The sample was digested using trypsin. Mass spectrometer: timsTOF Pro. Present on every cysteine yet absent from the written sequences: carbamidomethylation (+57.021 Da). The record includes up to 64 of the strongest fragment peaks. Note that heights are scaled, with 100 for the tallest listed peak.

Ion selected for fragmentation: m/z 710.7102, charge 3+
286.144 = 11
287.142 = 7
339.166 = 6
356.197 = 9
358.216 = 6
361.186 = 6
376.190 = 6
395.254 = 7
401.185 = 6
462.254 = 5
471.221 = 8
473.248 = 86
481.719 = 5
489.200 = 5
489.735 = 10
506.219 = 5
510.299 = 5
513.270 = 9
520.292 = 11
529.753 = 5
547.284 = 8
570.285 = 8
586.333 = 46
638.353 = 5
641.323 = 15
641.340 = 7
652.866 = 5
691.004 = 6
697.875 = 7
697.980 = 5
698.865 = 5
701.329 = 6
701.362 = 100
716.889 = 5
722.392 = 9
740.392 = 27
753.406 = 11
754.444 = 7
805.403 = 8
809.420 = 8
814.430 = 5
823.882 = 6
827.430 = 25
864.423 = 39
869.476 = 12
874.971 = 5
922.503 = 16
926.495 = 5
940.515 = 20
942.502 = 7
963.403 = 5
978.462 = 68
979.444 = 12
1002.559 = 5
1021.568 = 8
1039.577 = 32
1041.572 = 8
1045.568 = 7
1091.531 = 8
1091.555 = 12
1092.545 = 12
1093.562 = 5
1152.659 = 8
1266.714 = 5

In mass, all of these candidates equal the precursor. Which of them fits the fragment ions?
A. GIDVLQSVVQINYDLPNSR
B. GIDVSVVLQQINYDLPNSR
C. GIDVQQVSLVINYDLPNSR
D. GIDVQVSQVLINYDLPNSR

C.

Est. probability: 0.99
Fragment annotation:
| m/z | ion |
|---|---|
| 286.144 | b3 |
| 376.190 | y3 |
| 471.221 | int. DVQQ |
| 473.248 | y4 |
| 489.735 | y8++ |
| 513.270 | b5 |
| 586.333 | y5 |
| 641.323 | b6 |
| 701.362 | y6 |
| 722.392 | b7-H2O |
| 740.392 | b7 |
| 809.420 | y14++ |
| 827.430 | b8 |
| 864.423 | y7 |
| 922.503 | b9-H2O |
| 940.515 | b9 |
| 978.462 | y8 |
| 1021.568 | b10-H2O |
| 1039.577 | b10 |
| 1091.555 | y9 |
| 1152.659 | b11 |
| 1266.714 | b12 |